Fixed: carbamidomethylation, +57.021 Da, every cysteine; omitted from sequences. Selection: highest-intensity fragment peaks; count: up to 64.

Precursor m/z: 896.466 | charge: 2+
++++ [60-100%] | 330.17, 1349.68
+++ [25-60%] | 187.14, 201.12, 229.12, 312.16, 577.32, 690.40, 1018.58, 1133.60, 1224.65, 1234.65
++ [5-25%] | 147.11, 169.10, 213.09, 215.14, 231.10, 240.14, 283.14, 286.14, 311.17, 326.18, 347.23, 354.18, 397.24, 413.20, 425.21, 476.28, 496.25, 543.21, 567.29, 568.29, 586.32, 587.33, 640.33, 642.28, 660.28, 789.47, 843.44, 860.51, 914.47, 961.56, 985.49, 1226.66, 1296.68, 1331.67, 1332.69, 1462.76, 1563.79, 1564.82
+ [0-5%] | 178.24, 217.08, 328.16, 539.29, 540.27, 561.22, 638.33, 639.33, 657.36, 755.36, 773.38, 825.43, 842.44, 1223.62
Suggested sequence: VETIDTDGTAVITESLK
Certainty: 99%
Alternative assignments: -
Modifications: none; Calculated monoisotopic mass: 1790.9149 Da; Taxon: Trichoplusia ni
Peak assignments:
147.11	y1+
347.23	y3+
476.28	y4+
577.32	y5+
690.40	y6+
789.47	y7+
860.51	y8+
961.56	y9+
1018.58	y10+
1133.60	y11+
1234.65	y12+
1349.68	y13+
1462.76	y14+
229.12	b2+
330.17	b3+
1331.67	y13-H2O+
312.16	b3-H2O+
540.27	b5-H2O+
201.12	a2+
187.14	internal TI-CO
213.09	internal ET-H2O
215.14	internal TI
217.08	internal DT
231.10	internal ET

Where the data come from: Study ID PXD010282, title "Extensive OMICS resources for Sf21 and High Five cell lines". Species in the dataset: Spodoptera frugiperda and Trichoplusia ni. Sample conditions: strain: High Five; material: cells; extract: tryptic peptides, high pH reversed-phase prefractionated; method: MaxQuant Andromeda peak list, HCD FTMS. Enzymatic digestion was performed using trypsin. Note that fragments of known charge are reported as if singly charged.